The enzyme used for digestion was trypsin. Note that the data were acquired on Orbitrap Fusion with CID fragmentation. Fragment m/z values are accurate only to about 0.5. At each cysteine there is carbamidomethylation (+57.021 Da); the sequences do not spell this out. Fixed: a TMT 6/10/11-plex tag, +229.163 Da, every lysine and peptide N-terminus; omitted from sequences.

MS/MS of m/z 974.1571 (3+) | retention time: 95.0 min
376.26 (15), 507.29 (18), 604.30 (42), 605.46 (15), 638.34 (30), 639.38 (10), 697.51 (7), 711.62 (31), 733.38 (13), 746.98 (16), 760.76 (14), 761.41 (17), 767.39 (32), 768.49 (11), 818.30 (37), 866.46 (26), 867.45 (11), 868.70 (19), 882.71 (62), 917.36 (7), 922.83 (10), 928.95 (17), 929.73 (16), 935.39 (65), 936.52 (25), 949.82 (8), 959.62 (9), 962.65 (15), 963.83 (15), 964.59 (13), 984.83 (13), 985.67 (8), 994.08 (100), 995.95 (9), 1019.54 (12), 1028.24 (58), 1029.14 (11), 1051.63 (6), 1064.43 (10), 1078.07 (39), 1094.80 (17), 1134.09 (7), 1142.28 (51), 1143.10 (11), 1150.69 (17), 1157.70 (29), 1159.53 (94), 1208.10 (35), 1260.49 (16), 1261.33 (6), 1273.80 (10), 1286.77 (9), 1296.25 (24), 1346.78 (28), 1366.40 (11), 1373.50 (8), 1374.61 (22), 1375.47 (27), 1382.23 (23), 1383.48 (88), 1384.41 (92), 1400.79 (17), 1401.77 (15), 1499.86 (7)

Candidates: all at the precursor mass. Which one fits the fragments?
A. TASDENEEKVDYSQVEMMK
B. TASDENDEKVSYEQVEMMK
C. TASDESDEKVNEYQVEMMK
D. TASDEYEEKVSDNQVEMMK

Answer: C
Count of matched b and y ions: 14 for A, 18 for B, 25 for C and 14 for D.

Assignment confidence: near certain, 99%
Peak labels: 376.26 y1, 507.29 y2, 604.30 b4, 605.46 b4 isotope, 638.34 y3, 639.38 y3 isotope, 711.62 b9^2+, 733.38 b5, 760.76 b10^2+, 767.39 y4, 768.49 y4 isotope, 818.30 b11^2+, 866.46 y5, 867.45 y5 isotope, 882.71 b12^2+, 917.36 b7-H2O, 928.95 y11^2+, 935.39 b7, 936.52 b7 isotope, 963.83 b13^2+, 1028.24 b14^2+, 1064.43 b8, 1094.80 y14^2+, 1142.28 b16^2+, 1157.70 y7, 1159.53 y15^2+, 1260.49 y17^2+, 1286.77 y18-H2O^2+ or y8, 1400.79 y9, 1401.77 y9 isotope, 1499.86 y10